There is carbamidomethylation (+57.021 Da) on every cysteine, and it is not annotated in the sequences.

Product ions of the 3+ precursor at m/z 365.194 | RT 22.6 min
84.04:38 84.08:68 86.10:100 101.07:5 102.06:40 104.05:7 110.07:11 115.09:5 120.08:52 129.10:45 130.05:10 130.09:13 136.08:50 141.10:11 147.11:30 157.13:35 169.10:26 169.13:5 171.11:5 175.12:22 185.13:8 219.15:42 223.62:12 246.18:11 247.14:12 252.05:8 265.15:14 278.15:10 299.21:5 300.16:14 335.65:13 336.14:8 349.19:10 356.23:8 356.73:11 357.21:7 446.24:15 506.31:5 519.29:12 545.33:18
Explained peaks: y1 (147.11), y2 (278.15), y3 (349.19), y4 (446.24), y4^2+ (223.62), b3 (299.21), b4 (356.23), b5 (519.29), y1-H2O (129.10), y1-NH3 (130.09), b2-NH3 (169.10), b3-H2O^2+ (141.10), imm(E-H2O) (84.04), imm(K-NH3) (84.08), imm(L/I) (86.10), imm(E) (102.06), imm(M) (104.05), imm(Y) (136.08)
Top candidate: KGLGYEPAMK
Conf.: 0.99
Lower-ranked matches: nothing close
Modified residues: none
Chemical formula: C49H80N12O14S
Share of listed intensity explained: 61%
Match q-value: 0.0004
Species: Nitrospira moscoviensis

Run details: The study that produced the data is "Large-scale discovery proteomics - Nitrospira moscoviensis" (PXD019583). The sample was prepared from Nitrospira moscoviensis. Sample details: run type: fraction series; strain: M-1; genome: NZ_CP011801.1; material: cells; medium: NOB mineral salts medium with nitrite; setting: membrane bioreactor, steady state; extract: soluble protein fraction, high pH reversed-phase fractionated; fraction: high pH fraction 3. Digestion of the proteins employed trypsin. Measurements were performed with Q Exactive as the instrument.